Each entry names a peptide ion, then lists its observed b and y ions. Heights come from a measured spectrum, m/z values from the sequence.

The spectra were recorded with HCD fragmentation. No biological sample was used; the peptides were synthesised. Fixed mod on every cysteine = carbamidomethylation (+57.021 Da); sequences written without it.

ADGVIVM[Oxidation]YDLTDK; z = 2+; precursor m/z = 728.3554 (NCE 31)
Mz:147.113, rel:6, annotation:y1
Mz:187.071, rel:14, annotation:b2
Mz:244.093, rel:61, annotation:b3
Mz:262.140, rel:9, annotation:y2
Mz:343.161, rel:61, annotation:b4
Mz:363.187, rel:16, annotation:y3
Mz:451.202, rel:1, annotation:y7++
Mz:456.245, rel:31, annotation:b5
Mz:476.271, rel:15, annotation:y4
Mz:500.736, rel:8, annotation:y8++
Mz:557.278, rel:9, annotation:y9++
Mz:591.298, rel:14, annotation:y5
Mz:702.349, rel:2, annotation:b7
Mz:754.362, rel:30, annotation:y6
Mz:901.397, rel:61, annotation:y7
Mz:980.439, rel:2, annotation:b9
Mz:1000.466, rel:100, annotation:y8
Mz:1113.550, rel:87, annotation:y9
Mz:1212.618, rel:2, annotation:y10
Mz:1269.640, rel:5, annotation:y11

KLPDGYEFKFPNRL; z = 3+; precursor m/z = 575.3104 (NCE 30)
Mz:242.186, rel:9, annotation:b2
Mz:250.153, rel:1, annotation:y4++
Mz:323.687, rel:2, annotation:y5++
Mz:387.735, rel:2, annotation:y6++
Mz:461.269, rel:4, annotation:y7++
Mz:499.299, rel:25, annotation:y4
Mz:613.316, rel:2, annotation:b10++
Mz:635.833, rel:13, annotation:y10++
Mz:646.367, rel:20, annotation:y5
Mz:693.346, rel:6, annotation:y11++
Mz:741.872, rel:100, annotation:y12++
Mz:774.462, rel:6, annotation:y6
Mz:798.414, rel:14, annotation:y13++
Mz:803.393, rel:4, annotation:b7
Mz:921.531, rel:4, annotation:y7
Mz:950.462, rel:3, annotation:b8
Mz:1050.573, rel:3, annotation:y8
Mz:1078.557, rel:1, annotation:b9

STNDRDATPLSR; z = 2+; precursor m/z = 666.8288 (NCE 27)
Mz:175.119, rel:39, annotation:y1
Mz:458.254, rel:100, annotation:y8++
Mz:472.288, rel:27, annotation:y4
Mz:515.767, rel:6, annotation:y9++
Mz:574.258, rel:6, annotation:b5
Mz:644.373, rel:41, annotation:y6
Mz:689.285, rel:42, annotation:b6
Mz:759.400, rel:9, annotation:y7
Mz:760.322, rel:6, annotation:b7
Mz:861.370, rel:29, annotation:b8
Mz:1071.506, rel:17, annotation:b10
Mz:1158.539, rel:17, annotation:b11

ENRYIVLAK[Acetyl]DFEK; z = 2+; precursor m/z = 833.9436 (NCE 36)
Mz:147.113, rel:41, annotation:y1
Mz:276.155, rel:21, annotation:y2
Mz:400.194, rel:17, annotation:b3
Mz:423.224, rel:34, annotation:y3
Mz:444.751, rel:1, annotation:b7++
Mz:538.251, rel:23, annotation:y4
Mz:563.257, rel:10, annotation:b4
Mz:622.835, rel:2, annotation:b10++
Mz:676.341, rel:24, annotation:b5
Mz:708.356, rel:11, annotation:y5
Mz:769.422, rel:9, annotation:y12++
Mz:775.410, rel:49, annotation:b6
Mz:779.393, rel:15, annotation:y6
Mz:888.494, rel:46, annotation:b7
Mz:892.477, rel:11, annotation:y7
Mz:959.531, rel:46, annotation:b8
Mz:991.546, rel:9, annotation:y8
Mz:1104.630, rel:2, annotation:y9
Mz:1129.636, rel:15, annotation:b9
Mz:1244.663, rel:100, annotation:b10
Mz:1391.732, rel:9, annotation:b11
Mz:1520.774, rel:9, annotation:b12

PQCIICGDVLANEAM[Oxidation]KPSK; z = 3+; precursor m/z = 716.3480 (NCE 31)
Mz:147.113, rel:9, annotation:y1
Mz:226.119, rel:77, annotation:b2
Mz:234.145, rel:10, annotation:y2
Mz:331.198, rel:61, annotation:y3
Mz:339.186, rel:1, annotation:y6++
Mz:386.149, rel:59, annotation:b3
Mz:403.707, rel:2, annotation:y7++
Mz:459.293, rel:22, annotation:y4
Mz:460.729, rel:18, annotation:y8++
Mz:496.247, rel:27, annotation:y9++
Mz:499.233, rel:68, annotation:b4
Mz:552.790, rel:23, annotation:y10++
Mz:602.324, rel:10, annotation:y11++
Mz:606.328, rel:17, annotation:y5
Mz:612.317, rel:83, annotation:b5
Mz:659.837, rel:2, annotation:y12++
Mz:677.365, rel:38, annotation:y6
Mz:688.348, rel:10, annotation:y13++
Mz:768.363, rel:24, annotation:y14++
Mz:772.348, rel:16, annotation:b6
Mz:806.408, rel:19, annotation:y7
Mz:824.905, rel:27, annotation:y15++
Mz:829.370, rel:6, annotation:b7
Mz:881.447, rel:11, annotation:y16++
Mz:920.451, rel:58, annotation:y8
Mz:944.396, rel:100, annotation:b8
Mz:957.450, rel:2, annotation:b17++
Mz:961.463, rel:32, annotation:y17++
Mz:991.488, rel:73, annotation:y9
Mz:1025.492, rel:6, annotation:y18++
Mz:1043.465, rel:52, annotation:b9
Mz:1104.572, rel:29, annotation:y10
Mz:1156.549, rel:5, annotation:b10
Mz:1203.640, rel:4, annotation:y11
Mz:1227.586, rel:3, annotation:b11
Mz:1318.667, rel:2, annotation:y12
Mz:1375.689, rel:7, annotation:y13
Mz:1535.719, rel:5, annotation:y14
Mz:1648.803, rel:2, annotation:y15

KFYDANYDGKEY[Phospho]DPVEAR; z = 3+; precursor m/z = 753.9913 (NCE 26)
Mz:175.119, rel:7, annotation:y1
Mz:246.156, rel:27, annotation:y2
Mz:276.171, rel:10, annotation:b2
Mz:375.199, rel:8, annotation:y3
Mz:439.234, rel:5, annotation:b3
Mz:529.713, rel:2, annotation:y8++
Mz:554.261, rel:11, annotation:b4
Mz:571.320, rel:73, annotation:y5
Mz:593.761, rel:8, annotation:y9++
Mz:622.271, rel:76, annotation:y10++
Mz:625.298, rel:2, annotation:b5
Mz:666.299, rel:12, annotation:b11++
Mz:679.785, rel:7, annotation:y11++
Mz:686.347, rel:8, annotation:y6
Mz:739.341, rel:2, annotation:b6
Mz:761.317, rel:8, annotation:y12++
Mz:787.814, rel:9, annotation:b12++
Mz:818.338, rel:10, annotation:y13++
Mz:845.327, rel:73, annotation:b13++
Mz:853.857, rel:28, annotation:y14++
Mz:911.370, rel:24, annotation:y15++
Mz:929.376, rel:12, annotation:y7
Mz:943.388, rel:3, annotation:b15++
Mz:992.902, rel:78, annotation:y16++
Mz:1007.909, rel:18, annotation:b16++
Mz:1017.431, rel:33, annotation:b8
Mz:1058.419, rel:17, annotation:y8
Mz:1066.436, rel:100, annotation:y17++
Mz:1074.453, rel:5, annotation:b9
Mz:1202.548, rel:2, annotation:b10
Mz:1243.535, rel:6, annotation:y10

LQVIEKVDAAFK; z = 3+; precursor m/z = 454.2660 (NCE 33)
Mz:147.113, rel:54, annotation:y1
Mz:183.113, rel:20, annotation:y3++
Mz:242.150, rel:93, annotation:b2
Mz:294.181, rel:56, annotation:y2
Mz:325.679, rel:2, annotation:y6++
Mz:341.218, rel:17, annotation:b3
Mz:365.218, rel:20, annotation:y3
Mz:389.727, rel:19, annotation:y7++
Mz:436.255, rel:51, annotation:y4
Mz:454.248, rel:21, annotation:y8++
Mz:454.302, rel:2, annotation:b4
Mz:510.790, rel:41, annotation:y9++
Mz:551.282, rel:65, annotation:y5
Mz:560.324, rel:37, annotation:y10++
Mz:583.345, rel:2, annotation:b5
Mz:624.353, rel:6, annotation:y11++
Mz:650.351, rel:75, annotation:y6
Mz:778.446, rel:70, annotation:y7
Mz:907.488, rel:100, annotation:y8
Mz:1020.572, rel:36, annotation:y9

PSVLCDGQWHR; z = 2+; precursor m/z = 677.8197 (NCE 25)
Mz:175.119, rel:40, annotation:y1
Mz:185.092, rel:26, annotation:b2
Mz:284.160, rel:56, annotation:b3
Mz:312.178, rel:15, annotation:y2
Mz:397.245, rel:14, annotation:b4
Mz:498.257, rel:10, annotation:y3
Mz:536.243, rel:28, annotation:y8++
Mz:585.777, rel:27, annotation:y9++
Mz:629.293, rel:41, annotation:y10++
Mz:672.302, rel:41, annotation:b6
Mz:683.337, rel:61, annotation:y5
Mz:798.364, rel:36, annotation:y6
Mz:958.395, rel:100, annotation:y7
Mz:1071.479, rel:77, annotation:y8
Mz:1170.547, rel:24, annotation:y9
Mz:1180.520, rel:14, annotation:b10